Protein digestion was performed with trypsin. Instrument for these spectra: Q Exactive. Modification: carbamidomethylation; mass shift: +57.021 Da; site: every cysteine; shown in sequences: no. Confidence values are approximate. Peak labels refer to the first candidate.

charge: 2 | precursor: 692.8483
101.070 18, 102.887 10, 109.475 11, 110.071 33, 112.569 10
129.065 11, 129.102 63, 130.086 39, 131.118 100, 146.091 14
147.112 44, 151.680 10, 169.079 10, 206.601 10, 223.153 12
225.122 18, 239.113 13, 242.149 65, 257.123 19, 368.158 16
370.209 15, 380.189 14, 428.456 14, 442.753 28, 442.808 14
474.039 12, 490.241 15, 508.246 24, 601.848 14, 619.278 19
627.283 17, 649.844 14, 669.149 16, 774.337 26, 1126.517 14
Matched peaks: y1 147.112, y4 508.246, y6 774.337, b2 242.149, b3 370.209, y1-H2O 129.102, y1-NH3 130.086, y4-H2O 490.241, y5-H2O 619.278, y9-NH3 1126.517, b2-NH3 225.122, int. QQ 257.123, int. LHE 380.189, Q immonium 101.070, H immonium 110.071
Sequences that fit:
1. LQQQLHEMTEK 99%
Modified residues: none
Monoisotopic mass: 1383.6816 Da
Precursor error: +0.3 ppm
Share of listed intensity explained: 54%
Backbone bonds with an ion: 5 of 10
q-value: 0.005
From protein: Alanine--tRNA ligase (HMPREF9195_02221, A0AA87TFK0)
Precursor neutral mass: 1383.682 Da
Order not shown by the fragments: L1-Q2, Q4-L5, H6-E7, M8-E10